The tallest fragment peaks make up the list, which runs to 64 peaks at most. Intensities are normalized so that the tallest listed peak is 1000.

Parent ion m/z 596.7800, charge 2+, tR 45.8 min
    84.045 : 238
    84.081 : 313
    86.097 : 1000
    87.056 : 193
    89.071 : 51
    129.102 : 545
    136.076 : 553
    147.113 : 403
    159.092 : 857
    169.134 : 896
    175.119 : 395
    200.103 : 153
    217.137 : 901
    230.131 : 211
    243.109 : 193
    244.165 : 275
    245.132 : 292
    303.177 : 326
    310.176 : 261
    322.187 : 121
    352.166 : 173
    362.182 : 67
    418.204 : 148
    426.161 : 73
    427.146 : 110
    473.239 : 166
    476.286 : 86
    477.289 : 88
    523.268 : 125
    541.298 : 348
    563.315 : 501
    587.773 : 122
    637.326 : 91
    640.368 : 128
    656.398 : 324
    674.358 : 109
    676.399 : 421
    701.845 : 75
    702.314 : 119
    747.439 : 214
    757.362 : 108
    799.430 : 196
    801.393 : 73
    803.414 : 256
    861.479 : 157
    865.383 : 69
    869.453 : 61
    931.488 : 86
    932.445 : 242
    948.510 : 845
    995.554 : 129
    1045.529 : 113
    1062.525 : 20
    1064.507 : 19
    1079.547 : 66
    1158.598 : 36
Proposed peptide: QAEDYLYYK
Confidence in the match: confident
Lower-ranked matches: none found
PTMs: none
Calculated mass: 1191.5448 Da
Share of listed intensity explained: 29%
Bond coverage: 4 of 8
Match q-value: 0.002
Residues whose order the peaks leave open: Q1-A2, E3-L6
What each peak is: y1 = 147.113 | y2 = 310.176 | y3 = 473.239 | b2 = 200.103 | y1-H2O = 129.102 | b4-H2O = 426.161 | b4-NH3 = 427.146 | b6-H2O = 702.314 | parent-H2O++ = 587.773 | E-H2O immonium = 84.045 | K-NH3 immonium = 84.081 | L/I immonium = 86.097 | Y immonium = 136.076
Looks chimeric with: LMSNALSTVTR, 2+, precursor 596.82. Ions: y1 = 175.119 | b2 = 245.132 | y4 = 476.286 | y5 = 563.315 | y6 = 676.399 | y7 = 747.439 | y8 = 861.479 | y9 = 948.510 | y10 = 1079.547

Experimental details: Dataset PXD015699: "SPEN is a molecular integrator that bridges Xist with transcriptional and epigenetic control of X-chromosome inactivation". The sample comes from Mus musculus. Conditions of this sample: material: nuclear extract; extract: GFP-trap immunoprecipitate. The protein sample was treated with trypsin for digestion. Which instrument and fragmentation? Q Exactive HF-X and HCD.